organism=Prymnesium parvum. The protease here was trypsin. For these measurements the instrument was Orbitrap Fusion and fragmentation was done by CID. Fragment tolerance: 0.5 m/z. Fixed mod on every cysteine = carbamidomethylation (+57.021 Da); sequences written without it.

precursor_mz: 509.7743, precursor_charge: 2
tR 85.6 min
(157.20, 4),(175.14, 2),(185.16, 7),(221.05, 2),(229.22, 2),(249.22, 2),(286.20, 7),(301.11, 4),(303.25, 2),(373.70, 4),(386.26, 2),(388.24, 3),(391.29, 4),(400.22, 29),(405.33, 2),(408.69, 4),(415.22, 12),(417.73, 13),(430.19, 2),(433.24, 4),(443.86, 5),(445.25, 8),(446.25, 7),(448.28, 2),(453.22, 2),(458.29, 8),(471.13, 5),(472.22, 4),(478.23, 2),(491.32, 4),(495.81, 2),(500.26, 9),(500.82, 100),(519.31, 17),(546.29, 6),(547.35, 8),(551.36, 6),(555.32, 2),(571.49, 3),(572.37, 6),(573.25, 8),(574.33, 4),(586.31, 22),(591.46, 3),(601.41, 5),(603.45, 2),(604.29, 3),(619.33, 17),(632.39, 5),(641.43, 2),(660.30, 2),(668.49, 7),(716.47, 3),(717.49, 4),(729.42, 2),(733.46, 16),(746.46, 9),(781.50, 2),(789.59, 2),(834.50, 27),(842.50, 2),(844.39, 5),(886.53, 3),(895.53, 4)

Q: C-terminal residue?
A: R, that is, arginine.

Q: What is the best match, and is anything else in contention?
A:
* ALTFWPQR, confident, 99%

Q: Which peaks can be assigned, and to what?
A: {"precursor-H2O++": 500.82, "y3": 400.22, "y6": 834.50, "y4": 586.31, "b5": 619.33, "y5": 733.46, "y6++": 417.73, "b4-H2O": 415.22, "b2": 185.16, "b5-H2O": 601.41, "b7": 844.39, "b4": 433.24, "b6": 716.47, "y1": 175.14, "y2": 303.25}

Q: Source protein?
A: Lysine 2,3-aminomutase (AB1Y20_007587, A0AB34IVN3), residues 289 to 296.

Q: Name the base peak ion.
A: It is precursor-H2O++ at m/z 500.82: the whole peptide after loss of water.

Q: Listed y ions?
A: y1, y2, y3, y4, y5 and y6.